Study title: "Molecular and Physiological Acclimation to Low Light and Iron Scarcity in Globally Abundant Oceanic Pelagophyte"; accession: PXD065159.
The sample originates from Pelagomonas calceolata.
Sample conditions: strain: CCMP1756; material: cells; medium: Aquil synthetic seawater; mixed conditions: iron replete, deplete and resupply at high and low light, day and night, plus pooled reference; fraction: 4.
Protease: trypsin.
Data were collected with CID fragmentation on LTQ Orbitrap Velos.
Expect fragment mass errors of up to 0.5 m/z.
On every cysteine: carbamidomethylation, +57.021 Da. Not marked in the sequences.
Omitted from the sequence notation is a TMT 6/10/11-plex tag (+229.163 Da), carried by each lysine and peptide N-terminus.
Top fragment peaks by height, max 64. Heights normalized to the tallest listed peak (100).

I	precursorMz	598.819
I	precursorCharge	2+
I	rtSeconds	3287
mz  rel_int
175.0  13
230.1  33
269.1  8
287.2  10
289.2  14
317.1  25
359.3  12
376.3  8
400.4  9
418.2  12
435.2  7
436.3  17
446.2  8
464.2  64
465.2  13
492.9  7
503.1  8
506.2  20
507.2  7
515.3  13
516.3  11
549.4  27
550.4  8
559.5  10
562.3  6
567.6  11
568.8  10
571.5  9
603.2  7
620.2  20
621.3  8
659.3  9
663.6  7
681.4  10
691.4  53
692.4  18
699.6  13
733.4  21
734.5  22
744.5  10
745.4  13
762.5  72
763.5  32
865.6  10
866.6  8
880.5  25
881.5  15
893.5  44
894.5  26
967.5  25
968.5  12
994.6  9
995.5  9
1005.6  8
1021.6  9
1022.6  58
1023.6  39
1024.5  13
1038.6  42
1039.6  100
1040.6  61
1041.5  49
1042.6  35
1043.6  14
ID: SFLNAMER (confidence 99%)
Formula: C49[13C]4H86N13[15N]O15S
Bond coverage: 7 of 7
Fragment matches:
  175.0 y1
  289.2 a1
  317.1 b1
  418.2 y3-NH3
  435.2 y3
  436.3 a2
  446.2 b2-H2O
  464.2 b2
  465.2 b2 isotope
  506.2 y4
  507.2 y4 isotope
  549.4 a3
  603.2 y5-NH3
  620.2 y5
  621.3 y5 isotope
  691.4 b4
  692.4 b4 isotope
  733.4 y6
  734.5 a5
  744.5 b5-H2O
  745.4 b5-NH3
  762.5 b5
  763.5 b5 isotope
  880.5 y7
  881.5 y7 isotope
  893.5 b6
  894.5 b6 isotope
  994.6 a7
  1005.6 b7-NH3
  1022.6 b7
  1023.6 b7 isotope